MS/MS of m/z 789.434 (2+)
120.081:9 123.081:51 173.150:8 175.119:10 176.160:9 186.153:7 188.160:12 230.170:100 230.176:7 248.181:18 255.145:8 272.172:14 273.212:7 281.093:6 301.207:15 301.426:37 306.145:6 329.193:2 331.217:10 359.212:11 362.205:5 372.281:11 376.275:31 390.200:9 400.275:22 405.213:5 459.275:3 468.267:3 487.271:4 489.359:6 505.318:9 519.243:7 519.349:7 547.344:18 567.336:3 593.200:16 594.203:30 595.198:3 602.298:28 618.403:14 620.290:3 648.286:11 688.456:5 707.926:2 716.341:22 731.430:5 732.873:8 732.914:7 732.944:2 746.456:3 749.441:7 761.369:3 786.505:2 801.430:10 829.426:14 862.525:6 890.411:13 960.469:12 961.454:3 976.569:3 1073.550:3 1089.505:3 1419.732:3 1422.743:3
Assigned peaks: 230.170 -> intact tag, 331.217 -> a1, 359.212 -> b1, 376.275 -> y1, 459.275 -> a2, 487.271 -> b2, 505.318 -> y2, 602.298 -> b3, 618.403 -> y3, 716.341 -> b4, 731.430 -> y4-18, 749.441 -> y4, 801.430 -> a5, 829.426 -> b5, 862.525 -> y5, 960.469 -> b6, 976.569 -> y6, 1073.550 -> b7
Sequence: [TMT6plex]-EQDNLMLEK[TMT6plex] - 0.99
Modifications: a TMT 6/10/11-plex tag on the N-terminus and a TMT 6/10/11-plex tag on K9; Molecular formula: C62[13C]8H118N14[15N]2O22S; Monoisotopic mass: 1576.8536 Da; Matched intensity: 39%; Bond coverage: 8 of 8; Species: Mus musculus; Observed mass: 1576.853 Da; Residues whose order the peaks leave open: none

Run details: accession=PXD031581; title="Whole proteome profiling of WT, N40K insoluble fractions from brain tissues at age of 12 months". Origin (species): Mus musculus. Proteolysis: trypsin. Instrument: Q Exactive HF; fragmentation: HCD.